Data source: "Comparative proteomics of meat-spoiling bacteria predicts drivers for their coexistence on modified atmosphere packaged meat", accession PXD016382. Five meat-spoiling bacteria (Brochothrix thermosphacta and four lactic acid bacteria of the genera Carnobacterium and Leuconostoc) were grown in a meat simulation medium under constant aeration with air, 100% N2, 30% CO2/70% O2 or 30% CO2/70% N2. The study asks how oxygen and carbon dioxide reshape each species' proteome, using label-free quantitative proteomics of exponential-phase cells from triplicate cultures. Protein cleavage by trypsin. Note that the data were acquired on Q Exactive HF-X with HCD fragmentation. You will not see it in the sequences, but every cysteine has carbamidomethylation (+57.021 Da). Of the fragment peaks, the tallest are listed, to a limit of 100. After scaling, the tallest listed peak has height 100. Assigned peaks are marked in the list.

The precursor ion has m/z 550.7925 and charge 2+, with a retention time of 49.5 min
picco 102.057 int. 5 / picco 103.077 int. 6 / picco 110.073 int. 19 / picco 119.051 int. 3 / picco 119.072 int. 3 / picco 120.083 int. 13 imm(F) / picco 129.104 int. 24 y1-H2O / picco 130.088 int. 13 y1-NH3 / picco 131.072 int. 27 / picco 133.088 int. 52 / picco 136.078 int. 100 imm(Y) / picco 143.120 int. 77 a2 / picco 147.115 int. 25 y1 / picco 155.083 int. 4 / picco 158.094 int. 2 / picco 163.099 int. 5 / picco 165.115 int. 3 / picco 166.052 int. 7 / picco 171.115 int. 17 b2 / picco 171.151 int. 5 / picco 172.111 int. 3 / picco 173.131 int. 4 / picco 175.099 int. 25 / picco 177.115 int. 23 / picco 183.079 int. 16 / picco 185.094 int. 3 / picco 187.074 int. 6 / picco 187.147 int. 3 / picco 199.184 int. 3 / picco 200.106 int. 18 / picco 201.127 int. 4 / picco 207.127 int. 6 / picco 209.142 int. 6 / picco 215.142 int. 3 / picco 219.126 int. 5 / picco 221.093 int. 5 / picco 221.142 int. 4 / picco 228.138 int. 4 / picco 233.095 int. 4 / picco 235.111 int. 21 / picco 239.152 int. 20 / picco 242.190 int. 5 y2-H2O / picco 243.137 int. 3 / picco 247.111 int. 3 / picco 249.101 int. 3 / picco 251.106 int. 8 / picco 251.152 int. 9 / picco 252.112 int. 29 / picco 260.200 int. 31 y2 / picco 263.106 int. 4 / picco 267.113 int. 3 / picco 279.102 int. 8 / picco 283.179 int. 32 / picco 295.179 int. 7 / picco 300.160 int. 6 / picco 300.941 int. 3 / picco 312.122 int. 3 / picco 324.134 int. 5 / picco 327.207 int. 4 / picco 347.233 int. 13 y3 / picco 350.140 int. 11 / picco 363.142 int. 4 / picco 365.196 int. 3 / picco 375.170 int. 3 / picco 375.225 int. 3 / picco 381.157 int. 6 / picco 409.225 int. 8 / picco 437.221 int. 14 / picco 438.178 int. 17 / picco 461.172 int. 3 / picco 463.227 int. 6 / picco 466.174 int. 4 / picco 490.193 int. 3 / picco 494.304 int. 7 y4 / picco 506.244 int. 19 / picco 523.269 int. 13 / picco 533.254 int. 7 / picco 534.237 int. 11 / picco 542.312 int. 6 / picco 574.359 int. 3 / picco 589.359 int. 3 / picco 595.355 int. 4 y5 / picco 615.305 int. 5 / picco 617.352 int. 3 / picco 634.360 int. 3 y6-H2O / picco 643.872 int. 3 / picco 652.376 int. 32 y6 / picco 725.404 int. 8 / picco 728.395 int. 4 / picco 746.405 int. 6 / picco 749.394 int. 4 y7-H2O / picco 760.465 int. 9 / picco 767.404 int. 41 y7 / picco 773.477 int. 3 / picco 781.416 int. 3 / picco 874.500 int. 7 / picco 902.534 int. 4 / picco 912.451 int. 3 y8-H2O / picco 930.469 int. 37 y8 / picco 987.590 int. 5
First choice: GLYDGTFSIK
Certainty: confident, 99%
Modifications: none; Formula: C51H77N11O16; Error: +14.0 ppm; Explained intensity: 40%; Backbone bonds with an ion: 8 of 9; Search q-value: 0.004; Neutral mass: 1099.570 Da; Cleavage: one end was not made by the enzyme